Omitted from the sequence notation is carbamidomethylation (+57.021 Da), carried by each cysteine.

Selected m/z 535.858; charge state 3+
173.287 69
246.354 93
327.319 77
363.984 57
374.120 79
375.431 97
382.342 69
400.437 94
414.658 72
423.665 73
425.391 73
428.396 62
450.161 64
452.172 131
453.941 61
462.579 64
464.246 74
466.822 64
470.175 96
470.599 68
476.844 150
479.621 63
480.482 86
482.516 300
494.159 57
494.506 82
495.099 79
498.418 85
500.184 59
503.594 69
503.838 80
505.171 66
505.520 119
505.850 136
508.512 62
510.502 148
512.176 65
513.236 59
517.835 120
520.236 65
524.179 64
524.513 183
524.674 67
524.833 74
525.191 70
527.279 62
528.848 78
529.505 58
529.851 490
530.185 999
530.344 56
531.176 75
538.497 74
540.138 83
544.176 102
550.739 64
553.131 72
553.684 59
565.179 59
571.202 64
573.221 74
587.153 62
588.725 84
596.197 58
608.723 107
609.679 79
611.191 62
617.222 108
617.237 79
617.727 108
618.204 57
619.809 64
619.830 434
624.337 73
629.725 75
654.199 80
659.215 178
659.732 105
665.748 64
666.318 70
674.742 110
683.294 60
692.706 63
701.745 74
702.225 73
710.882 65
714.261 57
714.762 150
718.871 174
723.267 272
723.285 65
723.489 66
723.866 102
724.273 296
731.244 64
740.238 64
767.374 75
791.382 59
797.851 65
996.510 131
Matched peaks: 414.658 -> y7++, 450.161 -> y12+++, 482.516 -> y13+++, 529.851 -> p-H2O+++, 530.185 -> p-NH3+++, 588.725 -> y10++, 608.723 -> y11-NH3++, 617.237 -> y11++, 665.748 -> y12-H2O++, 674.742 -> y12++, 714.261 -> y13-H2O++, 714.762 -> y13-NH3++, 723.267 -> y13++
Likeliest peptide: CPDGSTCCELPSGK, carrying a calcium ion in place of two protons (+37.947 Da) at an undetermined site - very weak

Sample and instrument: The sample comes from Homo sapiens. Experimental condition: strain: FreeStyle 293-F; material: cells; treatment: GIP (1-42); dose: 1 µM; time: 10 min. The digesting enzyme was trypsin.